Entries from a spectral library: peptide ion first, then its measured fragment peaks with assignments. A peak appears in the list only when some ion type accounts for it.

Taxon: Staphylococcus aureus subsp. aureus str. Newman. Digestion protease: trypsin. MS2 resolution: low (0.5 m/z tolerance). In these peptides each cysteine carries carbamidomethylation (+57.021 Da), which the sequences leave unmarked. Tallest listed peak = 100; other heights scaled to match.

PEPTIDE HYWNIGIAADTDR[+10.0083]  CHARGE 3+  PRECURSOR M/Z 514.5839
386.3 17 y7++ or b6++
401.2 8 y3+
442.9 43 b7++
478.4 100 b8++
587.4 36 y5+
601.4 10 b4+
658.4 19 y6+
714.5 27 b5+
715.5 5 b5+ iso1
771.5 30 y7+ or b6+
884.6 12 b7+
P(correct): 98%

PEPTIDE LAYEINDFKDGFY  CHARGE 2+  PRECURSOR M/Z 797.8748
477.2 25 b4+
562.3 10 a5+
590.4 21 b5+
629.4 33 y5+
704.4 12 b6+
705.8 54 y11++
707.4 58 b12++
776.3 59 y6+
819.4 14 b7+
891.5 33 y7+
949.5 16 b8-NH3+
966.5 29 b8+
1005.4 100 y8+
1094.6 22 b9+
1100.7 7 y9-H2O+
1118.5 40 y9+
1229.7 10 y10-H2O+
1247.6 27 y10+
1249.5 8 b11-NH3+
1266.7 36 b11+
1413.7 30 b12+
P(correct): 99%